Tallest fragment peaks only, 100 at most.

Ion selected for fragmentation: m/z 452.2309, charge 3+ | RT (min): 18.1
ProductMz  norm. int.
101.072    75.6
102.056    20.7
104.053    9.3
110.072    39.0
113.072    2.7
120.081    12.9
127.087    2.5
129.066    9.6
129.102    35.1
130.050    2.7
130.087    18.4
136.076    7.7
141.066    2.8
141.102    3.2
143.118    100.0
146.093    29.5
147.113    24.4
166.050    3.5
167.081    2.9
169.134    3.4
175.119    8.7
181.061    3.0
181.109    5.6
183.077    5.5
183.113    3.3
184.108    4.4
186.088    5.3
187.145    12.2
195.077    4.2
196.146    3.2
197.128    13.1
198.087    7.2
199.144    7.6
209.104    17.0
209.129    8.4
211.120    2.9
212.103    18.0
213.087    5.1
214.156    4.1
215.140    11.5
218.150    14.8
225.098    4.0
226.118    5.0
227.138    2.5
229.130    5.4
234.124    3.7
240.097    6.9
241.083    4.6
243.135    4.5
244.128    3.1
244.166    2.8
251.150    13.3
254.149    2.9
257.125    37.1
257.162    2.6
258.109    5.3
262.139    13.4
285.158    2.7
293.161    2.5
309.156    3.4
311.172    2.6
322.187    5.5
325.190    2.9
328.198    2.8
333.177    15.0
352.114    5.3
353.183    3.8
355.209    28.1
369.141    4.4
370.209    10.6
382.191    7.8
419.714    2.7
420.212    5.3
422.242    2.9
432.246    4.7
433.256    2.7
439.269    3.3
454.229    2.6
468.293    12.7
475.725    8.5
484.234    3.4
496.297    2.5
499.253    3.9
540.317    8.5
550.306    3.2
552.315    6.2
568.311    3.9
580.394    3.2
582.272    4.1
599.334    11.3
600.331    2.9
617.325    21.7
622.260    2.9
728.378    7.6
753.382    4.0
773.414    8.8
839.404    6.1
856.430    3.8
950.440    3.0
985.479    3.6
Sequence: [+57.0215]-AQIEQEMLHAK - likely, 80%; or anything else - unlikely, 20%
Matched peaks: y1 (147.113); y2 (218.150); y3 (355.209); y4 (468.293); y5 (599.334); y6 (728.378); y7 (856.430); y8 (985.479); b1 (129.066); b2 (257.125); b3 (370.209); b4 (499.253); y1-H2O (129.102); y1-NH3 (130.087); y7-NH3 (839.404); y7-H2O++ (419.714); y7-NH3++ (420.212); y8-H2O++ (484.234); b2-NH3 (240.097); b3-NH3 (353.183); a1 (101.072); a2 (229.130); internal LHA (322.187); internal MLH (382.191); immonium E (102.056); immonium M (104.053); immonium H (110.072)

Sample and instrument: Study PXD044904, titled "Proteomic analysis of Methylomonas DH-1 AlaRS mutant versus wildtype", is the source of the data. Origin (species): Methylomonas sp. Conditions of this sample: strain: DH-1; material: cells; medium: nitrate mineral salts medium with 20% methane. The sample was digested using trypsin. MS/MS on Q Exactive Plus, fragmentation by HCD.